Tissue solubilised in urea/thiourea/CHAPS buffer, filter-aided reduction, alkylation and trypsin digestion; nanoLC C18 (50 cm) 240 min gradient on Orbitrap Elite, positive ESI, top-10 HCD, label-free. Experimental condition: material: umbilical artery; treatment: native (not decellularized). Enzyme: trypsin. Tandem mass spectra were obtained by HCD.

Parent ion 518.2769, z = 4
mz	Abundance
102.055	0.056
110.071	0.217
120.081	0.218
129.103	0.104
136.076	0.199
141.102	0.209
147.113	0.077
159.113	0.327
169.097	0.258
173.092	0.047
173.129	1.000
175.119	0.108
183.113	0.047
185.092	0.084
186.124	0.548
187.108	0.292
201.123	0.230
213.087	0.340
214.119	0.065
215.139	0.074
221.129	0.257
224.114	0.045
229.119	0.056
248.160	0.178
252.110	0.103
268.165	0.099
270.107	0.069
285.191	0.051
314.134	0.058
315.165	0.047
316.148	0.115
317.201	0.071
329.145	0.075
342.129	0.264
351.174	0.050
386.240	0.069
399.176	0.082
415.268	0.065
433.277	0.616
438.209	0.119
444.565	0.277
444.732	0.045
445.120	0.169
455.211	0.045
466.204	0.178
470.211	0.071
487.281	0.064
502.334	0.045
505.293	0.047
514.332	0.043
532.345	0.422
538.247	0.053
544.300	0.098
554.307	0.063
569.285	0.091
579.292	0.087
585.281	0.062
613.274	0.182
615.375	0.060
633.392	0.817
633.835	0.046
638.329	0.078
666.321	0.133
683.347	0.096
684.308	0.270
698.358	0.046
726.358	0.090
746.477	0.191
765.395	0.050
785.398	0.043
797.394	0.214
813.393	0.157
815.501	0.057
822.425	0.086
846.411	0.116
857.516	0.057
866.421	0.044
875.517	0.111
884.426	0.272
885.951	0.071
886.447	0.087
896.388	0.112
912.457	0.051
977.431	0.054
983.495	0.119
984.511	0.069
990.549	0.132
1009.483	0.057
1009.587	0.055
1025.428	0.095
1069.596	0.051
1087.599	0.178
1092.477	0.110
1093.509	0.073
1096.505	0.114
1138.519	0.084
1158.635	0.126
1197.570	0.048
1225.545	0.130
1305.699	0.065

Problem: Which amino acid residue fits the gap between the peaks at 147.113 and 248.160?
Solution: The gap equals 101.047 and corresponds to threonine (T), which has a residue mass of 101.048.

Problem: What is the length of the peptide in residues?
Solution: 18 amino acid residues.

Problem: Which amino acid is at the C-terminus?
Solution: K (lysine).

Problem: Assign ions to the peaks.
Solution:
633.392,y5
433.277,y3
532.345,y4
159.113,a2
187.108,b2
342.129,int(PDE)
169.097,b2-H2O
120.081,Imm-F
110.071,Imm-H
746.477,y6
1087.599,y9
248.160,y2
466.204,int(DVNH)
990.549,y8
1158.635,y10
983.495,b9
316.148,int(SLD)
875.517,y7
129.103,y1-H2O
544.300,y9^2
886.447,y15^2 isotope
399.176,int(NHF)
147.113,y1
329.145,int(DVN)
885.951,y15^2
470.211,int(NHFA)
317.201,y5^2
386.240,int(TVK(cam))
1305.699,y11
415.268,y3-H2O
857.516,y7-H2O
102.055,Imm-E
912.457,b8
1069.596,y9-H2O
351.174,int(VNH)
765.395,b7
455.211,int(PDEL)
514.332,y4-H2O

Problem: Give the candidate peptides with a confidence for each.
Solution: VSLDVNHFAPDELTVK(cam)TK
How sure: good, 90%

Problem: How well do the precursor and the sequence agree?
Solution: We calculate m/z 518.2771, so the error is -0.4 ppm.

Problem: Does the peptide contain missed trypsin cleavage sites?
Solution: Missed sites: 0.

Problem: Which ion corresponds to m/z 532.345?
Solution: The peak at m/z 532.345 is y4: the last 4 residues (VKTK), charge 1+.

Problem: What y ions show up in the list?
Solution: y1, y2, y3, y4, y5, y6, y7, y8, y9, y10, y11 and y15.